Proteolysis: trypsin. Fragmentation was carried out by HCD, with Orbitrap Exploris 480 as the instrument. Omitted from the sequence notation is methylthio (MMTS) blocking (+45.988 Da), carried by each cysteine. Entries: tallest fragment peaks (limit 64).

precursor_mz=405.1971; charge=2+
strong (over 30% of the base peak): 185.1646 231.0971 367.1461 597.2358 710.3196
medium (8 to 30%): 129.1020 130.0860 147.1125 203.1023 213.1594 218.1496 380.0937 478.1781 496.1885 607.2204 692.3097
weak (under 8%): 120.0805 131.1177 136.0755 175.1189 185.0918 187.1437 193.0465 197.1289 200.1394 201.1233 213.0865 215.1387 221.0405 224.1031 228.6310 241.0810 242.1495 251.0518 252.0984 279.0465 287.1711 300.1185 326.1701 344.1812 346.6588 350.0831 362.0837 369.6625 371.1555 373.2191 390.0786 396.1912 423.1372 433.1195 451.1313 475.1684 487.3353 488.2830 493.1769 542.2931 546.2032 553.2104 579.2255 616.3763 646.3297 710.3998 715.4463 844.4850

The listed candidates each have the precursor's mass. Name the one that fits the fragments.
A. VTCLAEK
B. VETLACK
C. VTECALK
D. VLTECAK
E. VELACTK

D: VLTECAK. Matched ions (b and y): 3 for A, 3 for B, 3 for C, 7 for D and 2 for E.

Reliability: secure
Assignments:
185.1646 a2
597.2358 y5
367.1461 y3
710.3196 y6
231.0971 TE internal
129.1020 y1-H2O
147.1125 y1
218.1496 y2
380.0937 TEC internal
213.1594 b2
496.1885 y4
130.0860 y1-NH3
203.1023 TE-CO internal
692.3097 y6-H2O
478.1781 y4-H2O
451.1313 TECA internal
200.1394 y2-H2O
326.1701 LTE-H2O internal
215.1387 LT internal
197.1289 LT-H2O internal
346.6588 y6-H2O^2
344.1812 LTE internal
213.0865 TE-H2O internal
579.2255 y5-H2O
350.0831 ECA internal
201.1233 y2-NH3
362.0837 TEC-H2O internal
221.0405 CA internal
279.0465 EC internal
493.1769 LTEC internal
187.1437 LT-CO internal
396.1912 prec-H2O^2
193.0465 CA-CO internal
251.0518 EC-CO internal